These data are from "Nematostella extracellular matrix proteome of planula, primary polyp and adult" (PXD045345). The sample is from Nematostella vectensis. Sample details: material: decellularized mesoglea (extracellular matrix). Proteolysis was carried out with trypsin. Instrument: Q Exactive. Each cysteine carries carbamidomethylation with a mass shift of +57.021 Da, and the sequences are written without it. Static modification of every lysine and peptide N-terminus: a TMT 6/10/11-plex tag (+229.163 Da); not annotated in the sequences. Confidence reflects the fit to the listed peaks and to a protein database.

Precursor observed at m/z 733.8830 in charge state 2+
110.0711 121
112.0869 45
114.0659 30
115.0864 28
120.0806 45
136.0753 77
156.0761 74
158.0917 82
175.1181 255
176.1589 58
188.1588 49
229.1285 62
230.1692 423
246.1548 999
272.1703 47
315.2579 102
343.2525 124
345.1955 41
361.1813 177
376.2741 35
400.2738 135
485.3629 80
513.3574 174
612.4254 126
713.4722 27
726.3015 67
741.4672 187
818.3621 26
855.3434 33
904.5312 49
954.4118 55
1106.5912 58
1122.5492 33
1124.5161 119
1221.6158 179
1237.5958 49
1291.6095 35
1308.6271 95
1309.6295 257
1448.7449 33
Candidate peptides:
  LGIVEYSDDAR, probability 0.90
Monoisotopic mass: 1465.7616 Da
Precursor mass error: -6.9 ppm
Share of listed intensity explained: 78%
Cleavages seen: 9 of 10
Species: Nematostella vectensis
Order taken from the database: S7-D8
Peak labels: y2 = 246.1548, tag ion = 230.1692, y1 = 175.1181, b5 = 741.4672, b9 = 1221.6158, y3 = 361.1813, b3 = 513.3574, b2 = 400.2738, b4 = 612.4254, b1 = 343.2525, y10 = 1124.5161, a1 = 315.2579, y1-NH3 = 158.0917, a3 = 485.3629, Imm-Y = 136.0753, y6 = 726.3015, y2-NH3 = 229.1285, b8 = 1106.5912, y8 = 954.4118, b6 = 904.5312, Imm-R-NH3 = 112.0869, y7 = 855.3434, a5 = 713.4722